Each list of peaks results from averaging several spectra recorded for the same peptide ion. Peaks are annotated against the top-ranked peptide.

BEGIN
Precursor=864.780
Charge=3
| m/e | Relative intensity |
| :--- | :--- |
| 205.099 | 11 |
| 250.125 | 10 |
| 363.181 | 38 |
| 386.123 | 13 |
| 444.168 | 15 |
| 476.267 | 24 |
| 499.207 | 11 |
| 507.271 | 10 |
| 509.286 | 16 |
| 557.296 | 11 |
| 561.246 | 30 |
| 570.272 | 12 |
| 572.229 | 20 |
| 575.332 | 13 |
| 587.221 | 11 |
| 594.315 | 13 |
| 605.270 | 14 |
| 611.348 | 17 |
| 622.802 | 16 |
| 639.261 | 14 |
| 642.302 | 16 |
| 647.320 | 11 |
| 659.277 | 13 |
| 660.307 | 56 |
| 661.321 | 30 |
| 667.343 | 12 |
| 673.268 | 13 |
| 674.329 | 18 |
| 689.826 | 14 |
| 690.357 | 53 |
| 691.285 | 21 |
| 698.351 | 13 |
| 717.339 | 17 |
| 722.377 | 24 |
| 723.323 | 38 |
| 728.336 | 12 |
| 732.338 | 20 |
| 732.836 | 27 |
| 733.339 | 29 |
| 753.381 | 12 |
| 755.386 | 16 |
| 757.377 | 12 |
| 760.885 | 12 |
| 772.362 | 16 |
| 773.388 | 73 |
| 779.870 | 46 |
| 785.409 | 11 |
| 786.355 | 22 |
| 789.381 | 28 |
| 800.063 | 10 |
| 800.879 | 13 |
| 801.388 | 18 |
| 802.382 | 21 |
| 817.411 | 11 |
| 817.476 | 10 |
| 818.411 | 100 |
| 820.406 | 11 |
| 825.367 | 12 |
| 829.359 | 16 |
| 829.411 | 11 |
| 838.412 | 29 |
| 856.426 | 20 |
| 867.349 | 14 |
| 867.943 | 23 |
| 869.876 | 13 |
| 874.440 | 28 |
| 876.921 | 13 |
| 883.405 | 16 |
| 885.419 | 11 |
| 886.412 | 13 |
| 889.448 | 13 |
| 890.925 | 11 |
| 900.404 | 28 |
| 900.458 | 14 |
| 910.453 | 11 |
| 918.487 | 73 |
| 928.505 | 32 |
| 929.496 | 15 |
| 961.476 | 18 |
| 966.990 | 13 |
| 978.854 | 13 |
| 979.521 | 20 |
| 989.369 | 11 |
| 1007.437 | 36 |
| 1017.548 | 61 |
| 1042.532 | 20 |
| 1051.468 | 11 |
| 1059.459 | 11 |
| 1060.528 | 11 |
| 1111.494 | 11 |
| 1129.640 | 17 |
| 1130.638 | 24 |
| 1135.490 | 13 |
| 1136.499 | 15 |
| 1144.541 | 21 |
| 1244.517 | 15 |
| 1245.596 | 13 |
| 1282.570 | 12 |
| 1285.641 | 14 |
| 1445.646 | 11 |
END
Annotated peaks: y3 = 363.181 | y4 = 476.267 | b6 = 561.246 | y5 = 575.332 | b7-H2O = 642.302 | b7 = 660.307 | b7 13C = 661.321 | y6 = 690.357 | b8-H2O = 755.386 | b8 = 773.388 | y7-NH3 = 801.388 | y7 = 818.411 | b9-H2O = 856.426 | b9 = 874.440 | y8-NH3 = 900.458 | y17++ = 910.453 | b10 = 961.476 | y18++ = 966.990 | b11-H2O = 1042.532 | b11 = 1060.528 | y10 = 1129.640 | y10 13C = 1130.638 | b15-H2O = 1445.646
First choice: VGSTSEVITSVSNDSLVVQDVLSEK (confidence 99%)
Molecular formula: C109H186N28O44
Monoisotopic mass: 2591.3178 Da
Intensity explained: 33%
Bonds covered: 12 of 24

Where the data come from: This sample is of Zea mays origin. Fragmentation type: CID.